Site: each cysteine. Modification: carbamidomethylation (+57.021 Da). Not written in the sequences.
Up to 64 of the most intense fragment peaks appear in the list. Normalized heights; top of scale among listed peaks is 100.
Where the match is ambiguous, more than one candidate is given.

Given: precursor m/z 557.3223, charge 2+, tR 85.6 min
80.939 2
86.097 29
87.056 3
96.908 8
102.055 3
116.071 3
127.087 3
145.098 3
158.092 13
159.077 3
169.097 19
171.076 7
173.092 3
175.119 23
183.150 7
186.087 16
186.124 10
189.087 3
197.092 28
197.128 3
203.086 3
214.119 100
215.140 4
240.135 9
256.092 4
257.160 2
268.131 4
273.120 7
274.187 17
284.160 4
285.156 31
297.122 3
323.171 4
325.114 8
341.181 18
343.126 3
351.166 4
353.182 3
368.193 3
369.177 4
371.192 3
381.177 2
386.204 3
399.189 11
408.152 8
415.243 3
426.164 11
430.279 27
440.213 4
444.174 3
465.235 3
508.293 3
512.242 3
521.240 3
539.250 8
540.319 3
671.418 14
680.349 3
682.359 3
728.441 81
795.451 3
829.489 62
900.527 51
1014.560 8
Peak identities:
y(1) +R	175.12
y(2) +V	274.19
y(4) +GV	430.28
y(6) +LQ	671.42
y(7) +G	728.44
y(8) +T	829.49
y(8)^2	415.24
y(9) +A	900.53
y(10) +N	1014.56
b(2) +VN	214.12
b(3) +A	285.16
b(4) +T	386.20
y(1)-NH3	158.09
b(2)-NH3	197.09
b(3)-NH3	268.13
b(4)-H2O	368.19
b(4)-NH3	369.18
a(2)	186.12
a(3)	257.16
internal-AT-CO	145.10
internal-TG	159.08
internal-AT	173.09
internal-NA	186.09
imm. L/I	86.10
imm. N	87.06
Match: VNATGLQGVVR 99%
Theoretical neutral mass: 1112.6302 Da
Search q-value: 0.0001
Precursor neutral mass: 1112.630 Da

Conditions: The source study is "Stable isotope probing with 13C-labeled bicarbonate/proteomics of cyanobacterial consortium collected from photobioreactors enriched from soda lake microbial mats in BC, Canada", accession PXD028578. Sample conditions: organism: cyanobacterial consortium (Candidatus Phormidium alkaliphilum with heterotrophic bacteria); material: cell pellet; treatment: 13C-bicarbonate (2% 13C); setting: stirred photobioreactor, 16:8 h light:dark. Digestion of the proteins employed trypsin. Acquired on Q Exactive with HCD.